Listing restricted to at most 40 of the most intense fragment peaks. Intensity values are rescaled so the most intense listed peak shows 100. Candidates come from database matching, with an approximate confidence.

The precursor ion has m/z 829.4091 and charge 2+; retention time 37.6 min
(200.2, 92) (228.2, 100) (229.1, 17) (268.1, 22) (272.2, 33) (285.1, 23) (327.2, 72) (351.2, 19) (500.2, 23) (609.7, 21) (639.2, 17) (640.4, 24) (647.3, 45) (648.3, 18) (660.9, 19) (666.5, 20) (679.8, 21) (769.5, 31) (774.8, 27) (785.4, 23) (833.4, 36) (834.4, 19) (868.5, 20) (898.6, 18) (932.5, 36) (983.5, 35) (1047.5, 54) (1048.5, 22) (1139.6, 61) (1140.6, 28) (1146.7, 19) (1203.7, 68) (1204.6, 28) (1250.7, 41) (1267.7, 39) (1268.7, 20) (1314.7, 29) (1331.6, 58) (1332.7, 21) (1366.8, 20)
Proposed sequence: NLVQGVDVWM(ox)NNPR - 0.99
Mods: oxidation on M10
Monoisotopic mass: 1656.8042 Da
Precursor error: -0.3 ppm
Share of listed intensity explained: 59%
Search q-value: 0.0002
Protein match: Alpha-glucan phosphorylase (Ccel_2215, B8I4Q3)
Position in protein: 581-594
Protein's organism: Ruminiclostridium cellulolyticum
Observed mass: 1656.804 Da
Order not shown by the fragments: N1-L2, P13-R14
Assignments:
* 272.2 = y(2)
* 500.2 = y(4)
* 647.3 = y(5)
* 833.4 = y(6)
* 932.5 = y(7)
* 1047.5 = y(8)
* 1146.7 = y(9)
* 1203.7 = y(10)
* 1331.6 = y(11)
* 666.5 = y(11)++
* 228.2 = b(2)
* 327.2 = b(3)
* 1314.7 = y(11)-NH3
* 200.2 = a(2)
* 648.3 = y(5) isotope
* 834.4 = y(6) isotope
* 1048.5 = y(8) isotope
* 1204.6 = y(10) isotope
* 1332.7 = y(11) isotope

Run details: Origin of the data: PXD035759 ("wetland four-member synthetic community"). Conditions of this sample: organism: Ruminiclostridium cellulolyticum + Desulfovibrio vulgaris + Methanospirillum hungatei + Methanosaeta concilii; strain: H10 + Hildenborough + JF-1 + GP6; material: cells (quad-culture cell pellet); medium: modified VM medium with 10 g/L cellulose. Enzyme: trypsin. Mass spectrometer: LTQ Orbitrap Elite. Fragmentation method: HCD. Fragment tolerance: 0.5 m/z.